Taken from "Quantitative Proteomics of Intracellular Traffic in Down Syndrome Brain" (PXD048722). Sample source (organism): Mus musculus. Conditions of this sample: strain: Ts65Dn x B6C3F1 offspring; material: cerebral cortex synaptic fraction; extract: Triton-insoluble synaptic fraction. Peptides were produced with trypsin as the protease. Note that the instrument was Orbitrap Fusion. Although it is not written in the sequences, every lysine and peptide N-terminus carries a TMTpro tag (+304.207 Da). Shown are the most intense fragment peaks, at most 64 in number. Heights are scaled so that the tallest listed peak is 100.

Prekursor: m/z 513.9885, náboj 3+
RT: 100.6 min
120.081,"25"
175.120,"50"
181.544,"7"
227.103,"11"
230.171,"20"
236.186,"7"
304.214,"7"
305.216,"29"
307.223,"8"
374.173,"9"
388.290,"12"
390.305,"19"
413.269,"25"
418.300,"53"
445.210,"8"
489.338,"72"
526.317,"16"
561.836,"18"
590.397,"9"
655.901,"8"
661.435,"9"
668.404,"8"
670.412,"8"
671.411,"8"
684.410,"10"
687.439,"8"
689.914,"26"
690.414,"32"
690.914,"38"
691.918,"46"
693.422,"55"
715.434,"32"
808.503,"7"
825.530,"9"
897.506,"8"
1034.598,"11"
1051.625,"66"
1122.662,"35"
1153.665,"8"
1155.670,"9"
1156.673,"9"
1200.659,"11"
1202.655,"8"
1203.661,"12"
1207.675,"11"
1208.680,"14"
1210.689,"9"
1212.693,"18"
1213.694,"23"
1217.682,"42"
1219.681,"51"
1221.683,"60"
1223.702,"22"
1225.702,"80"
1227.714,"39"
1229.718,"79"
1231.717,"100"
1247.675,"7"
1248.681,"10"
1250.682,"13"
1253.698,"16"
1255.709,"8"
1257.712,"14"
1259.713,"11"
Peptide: LAPEFAKR (near certain)
Modified residues: only the fixed ones
Formula: C59[13C]14H120N14[15N]4O17
Mass error: +0.4 ppm
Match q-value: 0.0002
Observed mass: 1538.944 Da
Residues the ladder does not order: P3-E4, F5-A6
Peak identities:
120.081,"25" Imm-F
175.120,"50" y1
181.544,"7" n/a
227.103,"11" n/a
230.171,"20" n/a
236.186,"7" n/a
304.214,"7" y2++
305.216,"29" whole tag
307.223,"8" n/a
374.173,"9" int PEF
388.290,"12" n/a
390.305,"19" a1
413.269,"25" y4++
418.300,"53" b1
445.210,"8" int APEF
489.338,"72" b2
526.317,"16" y6++
561.836,"18" y7++
590.397,"9" y2-NH3
655.901,"8" n/a
661.435,"9" y3-NH3
668.404,"8" n/a
670.412,"8" n/a
671.411,"8" n/a
684.410,"10" n/a
687.439,"8" a4
689.914,"26" n/a
690.414,"32" n/a
690.914,"38" n/a
691.918,"46" n/a
693.422,"55" n/a
715.434,"32" b4
808.503,"7" y4-NH3
825.530,"9" y4
897.506,"8" n/a
1034.598,"11" y6-NH3
1051.625,"66" y6
1122.662,"35" y7
1153.665,"8" n/a
1155.670,"9" n/a
1156.673,"9" n/a
1200.659,"11" n/a
1202.655,"8" n/a
1203.661,"12" n/a
1207.675,"11" n/a
1208.680,"14" n/a
1210.689,"9" n/a
1212.693,"18" n/a
1213.694,"23" n/a
1217.682,"42" n/a
1219.681,"51" n/a
1221.683,"60" n/a
1223.702,"22" n/a
1225.702,"80" n/a
1227.714,"39" n/a
1229.718,"79" n/a
1231.717,"100" n/a
1247.675,"7" n/a
1248.681,"10" n/a
1250.682,"13" n/a
1253.698,"16" n/a
1255.709,"8" n/a
1257.712,"14" n/a
1259.713,"11" n/a